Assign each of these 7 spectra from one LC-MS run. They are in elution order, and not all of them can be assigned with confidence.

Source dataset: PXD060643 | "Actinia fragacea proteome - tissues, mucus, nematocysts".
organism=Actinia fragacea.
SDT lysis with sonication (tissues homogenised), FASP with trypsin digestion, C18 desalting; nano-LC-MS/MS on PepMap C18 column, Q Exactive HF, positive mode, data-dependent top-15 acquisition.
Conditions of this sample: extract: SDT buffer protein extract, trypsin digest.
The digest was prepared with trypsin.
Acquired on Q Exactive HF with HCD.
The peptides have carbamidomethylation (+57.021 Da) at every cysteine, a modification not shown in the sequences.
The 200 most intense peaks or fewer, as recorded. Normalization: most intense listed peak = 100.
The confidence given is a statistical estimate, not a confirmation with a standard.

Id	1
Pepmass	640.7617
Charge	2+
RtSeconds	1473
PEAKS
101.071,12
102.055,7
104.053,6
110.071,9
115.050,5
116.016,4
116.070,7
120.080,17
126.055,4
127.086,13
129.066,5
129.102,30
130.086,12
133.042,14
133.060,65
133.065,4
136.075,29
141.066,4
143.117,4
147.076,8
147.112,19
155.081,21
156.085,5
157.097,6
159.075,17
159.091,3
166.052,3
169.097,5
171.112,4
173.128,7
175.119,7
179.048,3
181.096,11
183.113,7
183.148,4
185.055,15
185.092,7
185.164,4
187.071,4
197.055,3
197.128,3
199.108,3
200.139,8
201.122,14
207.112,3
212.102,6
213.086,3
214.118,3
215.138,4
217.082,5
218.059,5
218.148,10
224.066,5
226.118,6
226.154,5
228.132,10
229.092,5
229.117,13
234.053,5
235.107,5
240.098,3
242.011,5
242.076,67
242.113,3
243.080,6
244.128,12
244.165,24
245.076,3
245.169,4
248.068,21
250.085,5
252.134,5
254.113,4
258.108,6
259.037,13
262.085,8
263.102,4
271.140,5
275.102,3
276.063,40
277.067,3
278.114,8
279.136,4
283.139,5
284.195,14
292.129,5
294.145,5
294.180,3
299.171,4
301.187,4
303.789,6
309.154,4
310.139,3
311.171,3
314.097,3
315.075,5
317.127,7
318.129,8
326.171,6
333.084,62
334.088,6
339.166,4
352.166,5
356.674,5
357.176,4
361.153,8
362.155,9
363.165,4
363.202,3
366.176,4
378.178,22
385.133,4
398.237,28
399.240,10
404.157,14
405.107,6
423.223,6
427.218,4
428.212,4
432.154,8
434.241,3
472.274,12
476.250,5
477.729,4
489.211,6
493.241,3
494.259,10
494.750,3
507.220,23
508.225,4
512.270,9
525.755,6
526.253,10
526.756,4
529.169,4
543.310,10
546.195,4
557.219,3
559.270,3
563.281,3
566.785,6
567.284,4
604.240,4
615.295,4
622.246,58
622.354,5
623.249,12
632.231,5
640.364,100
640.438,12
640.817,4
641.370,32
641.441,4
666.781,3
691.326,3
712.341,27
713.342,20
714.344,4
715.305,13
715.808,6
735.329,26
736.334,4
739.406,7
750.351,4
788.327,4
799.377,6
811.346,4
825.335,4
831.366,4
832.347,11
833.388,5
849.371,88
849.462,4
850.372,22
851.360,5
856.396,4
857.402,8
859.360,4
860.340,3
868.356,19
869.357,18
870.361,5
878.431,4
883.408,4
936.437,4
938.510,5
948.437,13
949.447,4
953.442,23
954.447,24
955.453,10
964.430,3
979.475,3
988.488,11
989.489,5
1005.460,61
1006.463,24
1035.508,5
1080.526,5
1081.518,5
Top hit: DCGVNIDECAK (prob. 75%)
Peak identities:
y1: 147.112
y2: 218.148
y3: 378.178
y4: 507.220
y5: 622.246
y6: 735.329
y7: 849.371
y8: 948.437
y9: 1005.460
b2: 276.063
b3: 333.084
b4: 432.154
b5: 546.195
y1-H2O: 129.102
y1-NH3: 130.086
y2-H2O: 200.139
y2-NH3: 201.122
y3-NH3: 361.153
y4-H2O: 489.211
y5-H2O: 604.240
y7-H2O: 831.366
y7-NH3: 832.347
b3-H2O: 315.075
b5-NH3: 529.169
a2: 248.068
a4: 404.157
internal GVN: 271.140
internal CGV: 317.127
internal DEC: 405.107
imm E: 102.055
imm C(cam): 133.042
b2 13C: 277.067
b3 13C: 334.088
y4 13C: 508.225
y5 13C: 623.249
y6 13C: 736.334
y7 13C: 850.372
y8 13C: 949.447
y9 13C: 1006.463

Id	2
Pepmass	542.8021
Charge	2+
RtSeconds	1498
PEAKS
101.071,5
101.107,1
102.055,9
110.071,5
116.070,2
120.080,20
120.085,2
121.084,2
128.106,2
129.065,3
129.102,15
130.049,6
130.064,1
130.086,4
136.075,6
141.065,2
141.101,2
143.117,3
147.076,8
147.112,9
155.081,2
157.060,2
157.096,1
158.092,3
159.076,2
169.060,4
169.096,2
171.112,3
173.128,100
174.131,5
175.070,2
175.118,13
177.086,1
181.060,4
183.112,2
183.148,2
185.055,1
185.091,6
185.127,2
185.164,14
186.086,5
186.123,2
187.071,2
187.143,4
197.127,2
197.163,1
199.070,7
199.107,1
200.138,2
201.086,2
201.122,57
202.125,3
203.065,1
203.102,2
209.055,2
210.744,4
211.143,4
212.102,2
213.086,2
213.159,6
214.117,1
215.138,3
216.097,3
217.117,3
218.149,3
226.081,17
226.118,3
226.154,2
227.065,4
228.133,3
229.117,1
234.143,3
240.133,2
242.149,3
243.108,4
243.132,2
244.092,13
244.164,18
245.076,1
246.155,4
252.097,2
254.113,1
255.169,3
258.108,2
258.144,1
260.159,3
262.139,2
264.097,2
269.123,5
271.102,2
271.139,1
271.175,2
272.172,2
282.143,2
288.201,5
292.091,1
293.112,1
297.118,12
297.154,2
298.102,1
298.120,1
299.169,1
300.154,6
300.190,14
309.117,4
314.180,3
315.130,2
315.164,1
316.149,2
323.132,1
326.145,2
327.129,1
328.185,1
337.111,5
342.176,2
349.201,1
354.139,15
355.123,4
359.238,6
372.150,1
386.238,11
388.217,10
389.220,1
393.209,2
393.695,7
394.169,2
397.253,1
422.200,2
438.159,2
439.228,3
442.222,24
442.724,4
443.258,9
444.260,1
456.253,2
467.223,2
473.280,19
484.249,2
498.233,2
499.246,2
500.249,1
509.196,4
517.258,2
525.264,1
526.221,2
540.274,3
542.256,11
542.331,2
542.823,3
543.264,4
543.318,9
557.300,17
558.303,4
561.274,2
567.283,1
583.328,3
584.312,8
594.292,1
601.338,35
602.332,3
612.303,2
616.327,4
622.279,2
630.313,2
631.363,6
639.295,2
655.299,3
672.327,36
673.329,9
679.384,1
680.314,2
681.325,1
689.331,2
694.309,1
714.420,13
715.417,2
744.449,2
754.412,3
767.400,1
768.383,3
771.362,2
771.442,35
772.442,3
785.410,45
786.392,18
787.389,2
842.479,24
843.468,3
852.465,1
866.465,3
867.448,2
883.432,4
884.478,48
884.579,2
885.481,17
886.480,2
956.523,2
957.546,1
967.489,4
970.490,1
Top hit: SIVLDNGPAAK (prob. 99%)
Peak identities:
y1: 147.112
y2: 218.149
y4: 386.238
y5: 443.258
y6: 557.300
y7: 672.327
y8: 785.410
y8 2+: 393.209
y9: 884.478
b2: 201.122
b3: 300.190
b9: 867.448
y1-H2O: 129.102
y1-NH3: 130.086
y2-H2O: 200.138
y3-H2O: 271.175
y6-NH3: 540.274
y7-NH3: 655.299
y8-H2O: 767.400
y8-NH3: 768.383
y9-H2O: 866.465
b2-H2O: 183.112
a2: 173.128
internal GPA: 226.118
internal PAA: 240.133
internal NGP: 269.123
internal GPAA: 297.154
internal VLD: 328.185
imm K: 101.107
a2 13C: 174.131
b2 13C: 202.125
y5 13C: 444.260
y6 13C: 558.303
y7 13C: 673.329
y9 13C: 885.481
y9 13C2: 886.480

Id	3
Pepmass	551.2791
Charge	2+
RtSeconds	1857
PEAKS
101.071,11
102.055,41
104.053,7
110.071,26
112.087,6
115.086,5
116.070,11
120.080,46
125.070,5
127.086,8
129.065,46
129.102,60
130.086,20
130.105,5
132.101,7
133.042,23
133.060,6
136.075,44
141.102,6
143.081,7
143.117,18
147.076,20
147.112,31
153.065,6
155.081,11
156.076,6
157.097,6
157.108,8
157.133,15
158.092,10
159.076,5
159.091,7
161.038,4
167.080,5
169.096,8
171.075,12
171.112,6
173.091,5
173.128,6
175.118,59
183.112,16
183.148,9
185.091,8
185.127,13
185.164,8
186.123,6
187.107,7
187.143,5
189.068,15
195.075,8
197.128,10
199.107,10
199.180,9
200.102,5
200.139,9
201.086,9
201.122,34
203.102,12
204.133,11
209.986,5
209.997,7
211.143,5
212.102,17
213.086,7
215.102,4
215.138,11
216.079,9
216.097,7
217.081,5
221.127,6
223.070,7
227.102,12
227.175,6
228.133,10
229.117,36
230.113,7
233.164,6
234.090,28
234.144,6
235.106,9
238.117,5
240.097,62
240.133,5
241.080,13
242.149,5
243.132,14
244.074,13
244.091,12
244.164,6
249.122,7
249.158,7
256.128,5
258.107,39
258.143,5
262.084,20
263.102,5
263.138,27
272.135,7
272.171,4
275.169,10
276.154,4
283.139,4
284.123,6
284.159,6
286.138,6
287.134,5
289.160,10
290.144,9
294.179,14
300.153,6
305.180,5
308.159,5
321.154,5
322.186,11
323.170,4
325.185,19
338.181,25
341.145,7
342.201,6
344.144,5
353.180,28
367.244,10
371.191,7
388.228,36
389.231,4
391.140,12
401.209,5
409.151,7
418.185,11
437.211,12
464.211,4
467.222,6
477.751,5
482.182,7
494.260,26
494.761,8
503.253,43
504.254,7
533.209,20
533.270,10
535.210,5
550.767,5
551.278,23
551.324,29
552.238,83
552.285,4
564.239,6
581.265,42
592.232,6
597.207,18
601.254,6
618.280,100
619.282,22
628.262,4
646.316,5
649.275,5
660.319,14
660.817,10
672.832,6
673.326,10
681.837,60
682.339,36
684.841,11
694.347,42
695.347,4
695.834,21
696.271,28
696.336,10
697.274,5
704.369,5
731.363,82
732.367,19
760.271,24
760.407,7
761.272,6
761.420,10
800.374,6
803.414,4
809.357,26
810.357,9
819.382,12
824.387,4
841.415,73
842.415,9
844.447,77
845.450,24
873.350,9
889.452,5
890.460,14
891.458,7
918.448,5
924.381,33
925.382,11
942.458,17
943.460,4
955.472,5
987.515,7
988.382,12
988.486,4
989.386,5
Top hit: EQLLDDVNR (prob. 99%)
Peak identities:
y1: 175.118
y2: 289.160
y3: 388.228
y4: 503.253
y5: 618.280
y6: 731.363
y7: 844.447
b2: 258.107
b3: 371.191
y1-H2O: 157.108
y1-NH3: 158.092
y2-NH3: 272.135
y5-NH3: 601.254
y8-NH3: 955.472
y8-H2O 2+: 477.751
b2-H2O: 240.097
b2-NH3: 241.080
b3-H2O: 353.180
a1: 102.055
a2: 230.113
prec 2+: 551.278
internal LLD: 342.201
internal LDD: 344.144
imm Q: 101.071
imm R-NH3: 112.087
y3 13C: 389.231
y4 13C: 504.254
y5 13C: 619.282
y6 13C: 732.367
y7 13C: 845.450

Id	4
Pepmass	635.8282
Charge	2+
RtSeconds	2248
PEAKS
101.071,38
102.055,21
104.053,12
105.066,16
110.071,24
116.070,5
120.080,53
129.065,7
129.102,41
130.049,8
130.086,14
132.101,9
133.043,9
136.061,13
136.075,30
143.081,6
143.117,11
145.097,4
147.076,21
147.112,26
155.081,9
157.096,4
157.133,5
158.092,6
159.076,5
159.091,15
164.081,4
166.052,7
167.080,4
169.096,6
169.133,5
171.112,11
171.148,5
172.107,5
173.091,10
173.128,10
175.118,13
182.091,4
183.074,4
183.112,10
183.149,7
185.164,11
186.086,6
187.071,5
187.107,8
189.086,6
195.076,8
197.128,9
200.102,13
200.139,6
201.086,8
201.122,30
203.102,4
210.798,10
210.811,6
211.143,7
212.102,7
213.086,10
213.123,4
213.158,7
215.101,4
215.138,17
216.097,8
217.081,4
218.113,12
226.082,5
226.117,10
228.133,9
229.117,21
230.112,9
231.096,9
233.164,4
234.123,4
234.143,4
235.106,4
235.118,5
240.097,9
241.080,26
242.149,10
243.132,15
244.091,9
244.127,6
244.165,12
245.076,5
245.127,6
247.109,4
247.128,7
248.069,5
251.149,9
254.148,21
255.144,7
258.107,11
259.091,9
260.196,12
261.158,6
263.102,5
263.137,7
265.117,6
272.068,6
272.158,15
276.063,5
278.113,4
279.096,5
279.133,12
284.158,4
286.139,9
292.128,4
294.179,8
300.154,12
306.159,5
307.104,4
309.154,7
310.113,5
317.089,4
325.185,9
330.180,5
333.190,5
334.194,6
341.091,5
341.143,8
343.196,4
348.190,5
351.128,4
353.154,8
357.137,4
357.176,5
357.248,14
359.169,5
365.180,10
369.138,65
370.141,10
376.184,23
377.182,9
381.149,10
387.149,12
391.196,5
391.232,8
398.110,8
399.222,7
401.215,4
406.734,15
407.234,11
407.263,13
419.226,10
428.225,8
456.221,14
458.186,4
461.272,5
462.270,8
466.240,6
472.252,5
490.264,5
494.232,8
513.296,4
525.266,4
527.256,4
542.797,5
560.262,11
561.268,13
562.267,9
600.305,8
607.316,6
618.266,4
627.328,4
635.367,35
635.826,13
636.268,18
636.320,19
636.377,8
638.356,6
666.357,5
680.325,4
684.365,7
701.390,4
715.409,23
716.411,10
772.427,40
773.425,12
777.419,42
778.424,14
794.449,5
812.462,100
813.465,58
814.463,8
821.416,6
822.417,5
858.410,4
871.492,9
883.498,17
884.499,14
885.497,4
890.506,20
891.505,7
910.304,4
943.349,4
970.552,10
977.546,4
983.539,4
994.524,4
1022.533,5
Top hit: EEQAPPNFPIK selected as M+1 (prob. 99%)
Peak identities:
y1: 147.112
y2: 260.196
y3: 357.248
y6: 715.409
y7: 812.462
y7 2+: 406.734
y8: 883.498
b2: 259.091
b3: 387.149
b4: 458.186
y1-H2O: 129.102
y1-NH3: 130.086
y9-NH3: 994.524
b2-H2O: 241.080
b3-H2O: 369.138
a1: 102.055
a2: 231.096
internal PPN: 309.154
internal PNF: 359.169
internal PPNF: 456.221
internal NFPI: 472.252
internal PPNFPI: 666.357
imm Q: 101.071
imm F: 120.080
b3-H2O 13C: 370.141
y7 2+ 13C: 407.234
y6 13C: 716.411
y7 13C: 813.465
y7 13C2: 814.463
y8 13C: 884.499
y8 13C2: 885.497

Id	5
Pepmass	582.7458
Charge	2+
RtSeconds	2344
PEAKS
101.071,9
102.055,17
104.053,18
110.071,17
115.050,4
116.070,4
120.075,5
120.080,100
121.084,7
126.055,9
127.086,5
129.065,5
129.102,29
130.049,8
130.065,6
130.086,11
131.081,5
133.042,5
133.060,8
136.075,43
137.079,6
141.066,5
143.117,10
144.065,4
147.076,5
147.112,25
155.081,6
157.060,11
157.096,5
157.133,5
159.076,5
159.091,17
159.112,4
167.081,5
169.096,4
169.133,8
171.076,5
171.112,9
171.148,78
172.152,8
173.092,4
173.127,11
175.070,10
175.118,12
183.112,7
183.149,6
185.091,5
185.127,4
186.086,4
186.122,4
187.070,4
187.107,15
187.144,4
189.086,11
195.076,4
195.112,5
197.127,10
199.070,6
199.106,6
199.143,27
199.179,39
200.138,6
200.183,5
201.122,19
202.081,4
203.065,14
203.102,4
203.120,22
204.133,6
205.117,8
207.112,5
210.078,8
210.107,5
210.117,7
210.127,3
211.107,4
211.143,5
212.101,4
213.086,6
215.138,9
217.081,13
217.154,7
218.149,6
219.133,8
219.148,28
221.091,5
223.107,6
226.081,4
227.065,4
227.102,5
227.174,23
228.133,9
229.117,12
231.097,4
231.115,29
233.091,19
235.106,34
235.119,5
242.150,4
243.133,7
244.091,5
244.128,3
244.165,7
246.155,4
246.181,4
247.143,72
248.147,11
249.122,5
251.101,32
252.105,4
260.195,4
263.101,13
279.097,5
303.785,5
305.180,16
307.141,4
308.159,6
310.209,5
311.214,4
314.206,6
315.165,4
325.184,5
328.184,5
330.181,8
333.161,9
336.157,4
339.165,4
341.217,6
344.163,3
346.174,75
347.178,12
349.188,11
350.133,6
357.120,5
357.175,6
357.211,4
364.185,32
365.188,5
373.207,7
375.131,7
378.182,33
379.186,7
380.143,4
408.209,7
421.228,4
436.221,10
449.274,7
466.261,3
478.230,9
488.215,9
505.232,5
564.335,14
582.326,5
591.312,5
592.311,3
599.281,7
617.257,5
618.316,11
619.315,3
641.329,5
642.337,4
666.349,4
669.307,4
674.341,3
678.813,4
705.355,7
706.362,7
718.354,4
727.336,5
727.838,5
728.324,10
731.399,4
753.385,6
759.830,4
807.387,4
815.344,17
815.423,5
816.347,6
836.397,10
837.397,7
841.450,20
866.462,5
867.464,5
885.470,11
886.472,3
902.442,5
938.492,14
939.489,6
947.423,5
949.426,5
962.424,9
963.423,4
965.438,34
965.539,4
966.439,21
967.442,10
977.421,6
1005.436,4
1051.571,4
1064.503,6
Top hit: SDFSEYMTGK (prob. 99%)
Peak identities:
y1: 147.112
y2: 204.133
y3: 305.180
y4: 436.221
y5: 599.281
y6: 728.324
y8: 962.424
b2: 203.065
b3: 350.133
y1-H2O: 129.102
y1-NH3: 130.086
y2-H2O: 186.122
y2-NH3: 187.107
a2: 175.070
imm E: 102.055
imm M: 104.053
imm F: 120.080
imm Y: 136.075
imm F 13C: 121.084
imm Y 13C: 137.079
y8 13C: 963.423

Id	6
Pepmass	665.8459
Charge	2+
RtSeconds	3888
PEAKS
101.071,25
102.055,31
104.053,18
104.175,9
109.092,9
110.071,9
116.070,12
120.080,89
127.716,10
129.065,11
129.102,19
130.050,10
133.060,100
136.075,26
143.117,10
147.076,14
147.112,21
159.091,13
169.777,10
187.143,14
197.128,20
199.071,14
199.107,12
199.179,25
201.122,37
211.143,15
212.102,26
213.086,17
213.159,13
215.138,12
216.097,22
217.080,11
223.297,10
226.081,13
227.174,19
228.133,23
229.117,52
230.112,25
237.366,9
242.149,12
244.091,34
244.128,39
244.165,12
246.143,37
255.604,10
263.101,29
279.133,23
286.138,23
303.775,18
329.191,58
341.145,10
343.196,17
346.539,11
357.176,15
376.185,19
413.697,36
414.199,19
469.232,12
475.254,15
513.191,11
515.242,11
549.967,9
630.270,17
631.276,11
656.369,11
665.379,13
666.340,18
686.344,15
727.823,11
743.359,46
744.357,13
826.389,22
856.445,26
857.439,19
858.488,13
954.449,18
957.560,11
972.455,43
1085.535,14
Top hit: VEGATGDLTQLLN (prob. 99%)
Peak identities:
y1: 133.060
y2: 246.143
b2: 229.117
b3: 286.138
b4: 357.176
b6: 515.242
b7: 630.270
b8: 743.359
b10: 972.455
b11: 1085.535
y2-H2O: 228.133
y8-NH3: 856.445
b9-H2O: 826.389
b10-H2O: 954.449
a2: 201.122
internal GAT-H2O: 212.102
internal GAT: 230.112
internal LTQ: 343.196
imm Q: 101.071
imm E: 102.055
b7 13C: 631.276
b8 13C: 744.357

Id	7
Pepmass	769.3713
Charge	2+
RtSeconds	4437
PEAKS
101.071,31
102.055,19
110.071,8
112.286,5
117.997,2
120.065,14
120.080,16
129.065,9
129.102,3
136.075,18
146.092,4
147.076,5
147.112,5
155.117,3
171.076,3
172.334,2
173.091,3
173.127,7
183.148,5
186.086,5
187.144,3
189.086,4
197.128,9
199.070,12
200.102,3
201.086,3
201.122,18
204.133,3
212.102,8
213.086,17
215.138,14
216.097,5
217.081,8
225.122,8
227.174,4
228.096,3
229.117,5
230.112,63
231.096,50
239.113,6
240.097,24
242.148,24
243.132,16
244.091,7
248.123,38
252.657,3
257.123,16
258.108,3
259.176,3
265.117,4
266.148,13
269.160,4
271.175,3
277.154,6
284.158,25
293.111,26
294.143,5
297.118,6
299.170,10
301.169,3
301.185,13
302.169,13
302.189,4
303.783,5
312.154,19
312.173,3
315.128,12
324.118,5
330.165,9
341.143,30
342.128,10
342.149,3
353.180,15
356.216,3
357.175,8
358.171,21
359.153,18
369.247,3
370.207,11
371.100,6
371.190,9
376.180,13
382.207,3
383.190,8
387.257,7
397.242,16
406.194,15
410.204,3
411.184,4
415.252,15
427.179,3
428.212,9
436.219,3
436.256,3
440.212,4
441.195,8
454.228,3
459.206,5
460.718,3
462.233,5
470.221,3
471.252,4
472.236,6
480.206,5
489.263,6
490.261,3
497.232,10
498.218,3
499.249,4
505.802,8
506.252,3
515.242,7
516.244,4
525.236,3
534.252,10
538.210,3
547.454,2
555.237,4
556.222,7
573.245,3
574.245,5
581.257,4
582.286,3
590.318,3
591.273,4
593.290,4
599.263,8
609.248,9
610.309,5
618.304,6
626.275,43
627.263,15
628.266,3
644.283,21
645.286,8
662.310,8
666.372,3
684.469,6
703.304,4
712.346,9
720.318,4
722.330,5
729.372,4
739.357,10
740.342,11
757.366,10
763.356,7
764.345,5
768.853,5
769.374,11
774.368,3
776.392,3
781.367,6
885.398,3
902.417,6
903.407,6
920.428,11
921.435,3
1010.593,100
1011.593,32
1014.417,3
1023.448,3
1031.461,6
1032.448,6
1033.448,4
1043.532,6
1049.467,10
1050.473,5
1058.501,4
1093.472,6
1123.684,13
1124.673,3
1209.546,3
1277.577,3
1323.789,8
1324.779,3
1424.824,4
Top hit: ESLENALYELQQT (prob. 99%)
Peak identities:
y1: 120.065
y2: 248.123
y3: 376.180
y4: 489.263
y5: 618.304
y6: 781.367
b2: 217.081
b3: 330.165
b4: 459.206
b5: 573.245
b6: 644.283
b7: 757.366
b8: 920.428
b9: 1049.467
y2-H2O: 230.112
y2-NH3: 231.096
y3-H2O: 358.171
y3-NH3: 359.153
y4-H2O: 471.252
y4-NH3: 472.236
y6-H2O: 763.356
y6-NH3: 764.345
b2-H2O: 199.070
b3-H2O: 312.154
b4-H2O: 441.195
b5-H2O: 555.237
b5-NH3: 556.222
b6-H2O: 626.275
b6-NH3: 627.263
b7-H2O: 739.357
b7-NH3: 740.342
b8-H2O: 902.417
b8-NH3: 903.407
b9-H2O: 1031.461
b9-NH3: 1032.448
a1: 102.055
a2: 189.086
a3: 302.169
a7: 729.372
internal ENA-H2O: 297.118
internal NAL: 299.170
internal ENA: 315.128
internal ELQ-H2O: 353.180
internal LEN: 357.175
internal LQQ: 370.207
internal ELQ: 371.190
internal LYE: 406.194
internal LENA: 428.212
internal NALY: 462.233
internal ELQQ: 499.249
internal YELQ: 534.252
imm Q: 101.071
imm Y: 136.075
b6-NH3 13C: 628.266
b6 13C: 645.286
b8 13C: 921.435
b9-NH3 13C: 1033.448
b9 13C: 1050.473